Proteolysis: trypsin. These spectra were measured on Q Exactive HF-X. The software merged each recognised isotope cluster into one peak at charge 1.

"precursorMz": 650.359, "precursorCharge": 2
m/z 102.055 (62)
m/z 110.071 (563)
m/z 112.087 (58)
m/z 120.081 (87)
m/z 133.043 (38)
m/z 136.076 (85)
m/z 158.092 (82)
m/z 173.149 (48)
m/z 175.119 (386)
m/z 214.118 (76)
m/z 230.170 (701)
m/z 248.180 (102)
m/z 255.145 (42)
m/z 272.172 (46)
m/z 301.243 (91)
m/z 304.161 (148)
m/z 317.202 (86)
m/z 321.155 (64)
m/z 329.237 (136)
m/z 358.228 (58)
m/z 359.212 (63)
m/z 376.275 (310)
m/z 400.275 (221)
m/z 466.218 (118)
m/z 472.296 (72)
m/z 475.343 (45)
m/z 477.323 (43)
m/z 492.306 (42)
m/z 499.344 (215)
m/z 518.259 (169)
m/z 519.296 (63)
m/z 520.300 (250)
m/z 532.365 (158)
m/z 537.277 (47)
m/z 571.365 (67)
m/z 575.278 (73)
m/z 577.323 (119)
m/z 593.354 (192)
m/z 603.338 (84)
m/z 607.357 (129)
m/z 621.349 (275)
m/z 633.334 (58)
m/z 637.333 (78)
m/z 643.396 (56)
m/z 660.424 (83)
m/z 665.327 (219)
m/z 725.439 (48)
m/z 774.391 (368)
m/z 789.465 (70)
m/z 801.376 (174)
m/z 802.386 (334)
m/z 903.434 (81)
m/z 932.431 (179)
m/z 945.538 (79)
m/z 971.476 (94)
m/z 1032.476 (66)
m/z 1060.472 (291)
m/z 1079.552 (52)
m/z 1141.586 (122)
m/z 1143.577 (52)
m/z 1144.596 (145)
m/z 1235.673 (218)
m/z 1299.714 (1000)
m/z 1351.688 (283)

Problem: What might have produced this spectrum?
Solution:
  [TMT6plex]-VAVPEAAEER, probability 0.99

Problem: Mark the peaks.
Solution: Imm-E = 102.055 | Imm-R-NH3 = 112.087 | y1-NH3 = 158.092 | y1 = 175.119 | intact tag = 230.170 | a1 = 301.243 | y2 = 304.161 | b1 = 329.237 | b2 = 400.275 | b3 = 499.344 | y5 = 575.278 | b5 = 725.439 | y7 = 801.376 | y9 = 971.476 | precursor = 1299.714

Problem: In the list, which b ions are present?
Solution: b1, b2, b3 and b5.

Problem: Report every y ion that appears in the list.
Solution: y1, y2, y5, y7 and y9.